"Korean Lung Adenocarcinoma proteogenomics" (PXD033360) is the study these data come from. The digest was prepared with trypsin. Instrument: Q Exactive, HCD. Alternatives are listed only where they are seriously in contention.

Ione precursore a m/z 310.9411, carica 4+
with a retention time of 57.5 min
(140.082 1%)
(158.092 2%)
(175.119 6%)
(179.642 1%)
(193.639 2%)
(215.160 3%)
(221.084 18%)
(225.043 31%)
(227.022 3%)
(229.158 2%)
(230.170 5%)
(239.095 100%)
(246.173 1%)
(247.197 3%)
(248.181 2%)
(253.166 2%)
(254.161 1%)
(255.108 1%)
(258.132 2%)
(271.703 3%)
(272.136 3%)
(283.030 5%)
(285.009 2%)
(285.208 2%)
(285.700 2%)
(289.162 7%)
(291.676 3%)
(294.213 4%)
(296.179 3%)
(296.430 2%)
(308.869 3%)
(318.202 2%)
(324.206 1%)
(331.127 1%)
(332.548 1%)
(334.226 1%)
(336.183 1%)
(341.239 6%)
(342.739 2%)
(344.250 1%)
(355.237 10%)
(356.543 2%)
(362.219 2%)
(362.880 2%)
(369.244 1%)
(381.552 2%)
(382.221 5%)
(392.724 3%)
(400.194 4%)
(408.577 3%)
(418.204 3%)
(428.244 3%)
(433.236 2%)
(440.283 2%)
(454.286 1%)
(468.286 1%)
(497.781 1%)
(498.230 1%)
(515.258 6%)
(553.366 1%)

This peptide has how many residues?
It has 8 residues.

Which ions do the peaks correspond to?
175.119: y1 +R | 289.162: y2 +N | 418.204: y3 +E | 515.258: y4 +P | 258.132: y4++ | 336.183: y5++ +R | 392.724: y6++ +I | 428.244: y7++ +A | 193.639: b1++ +(tmt)-R | 229.158: b2++ +A | 285.700: b3++ +I | 318.202: b6+++ +RPE | 158.092: y1-NH3 | 272.136: y2-NH3 | 400.194: y3-H2O | 498.230: y4-NH3 | 440.283: b2-NH3 | 553.366: b3-NH3 | 355.237: b4-NH3++ | 468.286: b6-NH3++ | 230.170: intact tag

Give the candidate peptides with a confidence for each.
* (tmt)-RAIRPENR: 99%

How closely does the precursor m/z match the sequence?
Calc. m/z 310.9413, error -0.8 ppm.

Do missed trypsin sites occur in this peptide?
1 altogether: after R1.

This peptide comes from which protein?
Emerin (EMD, P50402), residues 204 to 211.

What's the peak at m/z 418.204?
m/z 418.204 is identified as y3, representing the last 3 residues (ENR), charge 1+.